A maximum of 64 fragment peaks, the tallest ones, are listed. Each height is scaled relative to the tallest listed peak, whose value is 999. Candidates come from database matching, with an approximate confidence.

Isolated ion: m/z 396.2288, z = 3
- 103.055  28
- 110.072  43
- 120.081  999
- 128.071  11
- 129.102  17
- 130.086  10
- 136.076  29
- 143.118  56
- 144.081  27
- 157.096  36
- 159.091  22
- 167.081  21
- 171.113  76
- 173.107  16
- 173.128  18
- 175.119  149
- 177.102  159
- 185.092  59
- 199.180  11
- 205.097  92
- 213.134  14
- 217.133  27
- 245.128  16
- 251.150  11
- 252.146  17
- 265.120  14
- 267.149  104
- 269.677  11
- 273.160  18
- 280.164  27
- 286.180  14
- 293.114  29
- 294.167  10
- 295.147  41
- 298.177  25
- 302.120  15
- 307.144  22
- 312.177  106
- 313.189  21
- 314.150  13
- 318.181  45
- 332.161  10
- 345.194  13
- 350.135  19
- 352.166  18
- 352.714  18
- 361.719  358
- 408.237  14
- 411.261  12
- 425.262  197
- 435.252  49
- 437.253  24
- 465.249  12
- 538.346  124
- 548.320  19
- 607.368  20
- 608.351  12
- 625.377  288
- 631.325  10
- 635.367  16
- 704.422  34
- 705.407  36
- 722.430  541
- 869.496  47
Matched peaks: 722.430 y5, 361.719 y5++, 869.496 y6 +F, 435.252 y6++, 171.113 b2 +LG, 318.181 b3 +F, 465.249 b4 +F, 129.102 y1-H2O, 130.086 y1-NH3, 705.407 y5-NH3, 143.118 a2, 437.253 a4, 177.102 int. GF-CO, 205.097 int. GF, 352.166 int. GFF, 120.081 immonium F, 136.076 immonium Y
Top candidate: LGFFKRQYK
How sure: more likely than not, 80%
Neutral mass: 1185.665 Da

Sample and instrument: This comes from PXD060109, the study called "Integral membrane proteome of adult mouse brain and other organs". Organism(s): Mus musculus. Sample details: genotype: wild type; material: heart; extract: integral membrane fraction (carbonate-extracted); time: adult. The sample was digested using trypsin.